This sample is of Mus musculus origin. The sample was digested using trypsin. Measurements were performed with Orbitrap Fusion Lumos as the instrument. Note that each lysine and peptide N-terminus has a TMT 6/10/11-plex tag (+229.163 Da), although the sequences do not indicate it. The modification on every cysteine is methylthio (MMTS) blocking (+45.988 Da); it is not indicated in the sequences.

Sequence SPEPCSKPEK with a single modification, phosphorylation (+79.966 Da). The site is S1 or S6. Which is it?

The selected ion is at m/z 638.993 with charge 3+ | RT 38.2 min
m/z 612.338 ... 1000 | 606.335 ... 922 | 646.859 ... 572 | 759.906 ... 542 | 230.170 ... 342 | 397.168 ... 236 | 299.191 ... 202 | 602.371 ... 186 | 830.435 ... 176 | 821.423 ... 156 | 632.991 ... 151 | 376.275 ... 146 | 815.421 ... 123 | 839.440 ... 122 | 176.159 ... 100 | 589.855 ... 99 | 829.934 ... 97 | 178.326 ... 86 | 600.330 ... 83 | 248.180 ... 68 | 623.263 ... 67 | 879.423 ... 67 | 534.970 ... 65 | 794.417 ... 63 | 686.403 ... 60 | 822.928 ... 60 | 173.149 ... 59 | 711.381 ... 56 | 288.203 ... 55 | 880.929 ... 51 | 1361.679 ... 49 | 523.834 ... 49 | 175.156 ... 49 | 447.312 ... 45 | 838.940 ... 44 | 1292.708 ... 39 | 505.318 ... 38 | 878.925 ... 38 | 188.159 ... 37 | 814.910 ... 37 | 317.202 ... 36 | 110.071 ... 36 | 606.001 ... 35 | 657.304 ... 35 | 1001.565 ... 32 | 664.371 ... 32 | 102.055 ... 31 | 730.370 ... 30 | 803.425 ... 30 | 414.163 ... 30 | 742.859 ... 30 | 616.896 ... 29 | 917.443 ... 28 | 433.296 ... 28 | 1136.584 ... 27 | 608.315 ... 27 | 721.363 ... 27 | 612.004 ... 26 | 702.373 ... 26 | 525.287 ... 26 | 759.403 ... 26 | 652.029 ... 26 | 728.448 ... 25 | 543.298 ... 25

A modification at S1 accounts for b(1) at 397.168, y(7)^2 at 646.859 and y(9)^2 at 759.906, whereas one at S6 does not. Site = S1; peptide = S[+79.9663]PEPCSKPEK.

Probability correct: 0.99
Labelled peaks:
- 606.335: parent-98^3
- 646.859: y(7)^2
- 759.906: y(9)^2
- 230.170: tag ion
- 397.168: b(1)
- 602.371: y(3)
- 632.991: parent-18^3
- 376.275: y(1)
- 623.263: b(3)
- 711.381: y(8)^2
- 523.834: y(5)^2
- 1292.708: y(7)
- 505.318: y(2)
- 657.304: b(7)^2
- 102.055: immonium E
- 917.443: int. PEPCSK
- 608.315: b(7)-98^2
- 721.363: b(9)-98^2
- 702.373: y(8)-18^2
- 525.287: b(3)-98